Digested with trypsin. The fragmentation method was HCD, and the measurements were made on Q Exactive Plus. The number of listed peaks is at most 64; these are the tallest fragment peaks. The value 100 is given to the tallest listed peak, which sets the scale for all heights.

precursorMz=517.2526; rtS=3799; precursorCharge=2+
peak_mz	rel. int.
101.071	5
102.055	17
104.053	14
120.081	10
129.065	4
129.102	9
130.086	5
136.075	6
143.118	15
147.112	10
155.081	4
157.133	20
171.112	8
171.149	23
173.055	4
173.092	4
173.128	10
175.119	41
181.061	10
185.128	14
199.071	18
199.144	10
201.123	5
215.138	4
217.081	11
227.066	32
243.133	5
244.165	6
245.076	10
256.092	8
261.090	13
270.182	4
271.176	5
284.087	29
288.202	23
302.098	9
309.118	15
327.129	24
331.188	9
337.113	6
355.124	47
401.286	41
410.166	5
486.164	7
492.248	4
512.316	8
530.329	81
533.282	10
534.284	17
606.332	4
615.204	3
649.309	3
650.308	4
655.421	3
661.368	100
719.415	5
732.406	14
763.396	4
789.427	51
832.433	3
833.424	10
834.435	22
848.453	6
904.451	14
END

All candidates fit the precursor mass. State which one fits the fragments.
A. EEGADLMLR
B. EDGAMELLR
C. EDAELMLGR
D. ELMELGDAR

The answer is EDGAMELLR, option B. b and y ions that find a matching peak: 3 for A, 11 for B, 4 for C and 3 for D.

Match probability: 99%
Ion assignments: internal GA-CO 101.071 | a1 102.055 | M immonium 104.053 | internal GA 129.065 | internal DG 173.055 | y1 175.119 | internal EL-CO 215.138 | a2 217.081 | b2-H2O 227.066 | internal EL 243.133 | b2 245.076 | internal ME 261.090 | y2-NH3 271.176 | b3-H2O 284.087 | y2 288.202 | b3 302.098 | y5^2+ 331.188 | b4-H2O 355.124 | y3 401.286 | b5-H2O 486.164 | y4-H2O 512.316 | y4 530.329 | b6-H2O 615.204 | y5 661.368 | y6 732.406 | y7 789.427 | y8 904.451